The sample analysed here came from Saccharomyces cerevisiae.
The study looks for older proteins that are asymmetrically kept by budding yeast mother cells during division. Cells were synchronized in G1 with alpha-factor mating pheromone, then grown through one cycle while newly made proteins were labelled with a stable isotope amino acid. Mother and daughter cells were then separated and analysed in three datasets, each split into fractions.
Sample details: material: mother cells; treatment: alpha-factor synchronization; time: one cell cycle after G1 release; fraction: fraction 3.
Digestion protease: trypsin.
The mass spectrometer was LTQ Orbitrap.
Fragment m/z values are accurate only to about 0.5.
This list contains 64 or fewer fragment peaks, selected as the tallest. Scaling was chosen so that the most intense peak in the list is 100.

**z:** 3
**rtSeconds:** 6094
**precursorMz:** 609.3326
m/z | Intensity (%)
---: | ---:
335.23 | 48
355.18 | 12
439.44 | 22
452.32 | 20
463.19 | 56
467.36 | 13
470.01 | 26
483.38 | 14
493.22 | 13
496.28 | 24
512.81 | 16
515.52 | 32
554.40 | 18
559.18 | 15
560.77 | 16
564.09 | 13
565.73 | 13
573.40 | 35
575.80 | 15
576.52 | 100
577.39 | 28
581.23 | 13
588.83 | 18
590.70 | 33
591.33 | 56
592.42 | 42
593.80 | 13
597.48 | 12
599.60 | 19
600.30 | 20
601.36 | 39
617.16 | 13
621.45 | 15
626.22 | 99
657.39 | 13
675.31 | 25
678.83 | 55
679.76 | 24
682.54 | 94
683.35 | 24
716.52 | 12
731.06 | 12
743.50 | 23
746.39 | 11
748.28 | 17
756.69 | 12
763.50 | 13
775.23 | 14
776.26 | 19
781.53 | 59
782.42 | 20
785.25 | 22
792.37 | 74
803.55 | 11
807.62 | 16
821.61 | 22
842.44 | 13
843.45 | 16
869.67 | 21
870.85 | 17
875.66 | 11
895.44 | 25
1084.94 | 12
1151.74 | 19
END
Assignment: QDILPTILEQVIQC(+57.02)R
Assignment confidence: 99%
PTMs: carbamidomethylation on C14; Elemental formula: C79H136N22O25S; Monoisotopic mass: 1824.9768 Da; Bonds covered: 8 of 14; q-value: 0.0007
Peak identities: b10++ or y4+ (576.52) | b11++ (626.22) | b12++ (682.54) | y13++ (792.37) | b7+ (781.53) | y3+ (463.19) | y11++ (678.83) | y2+ (335.23) | y5+ (675.31) | b7+ isotope (782.42) | b4-H2O+ (452.32) | b10+ (1151.74) | y5-H2O+ (657.39) | y6+ (803.55) | b13++ (746.39)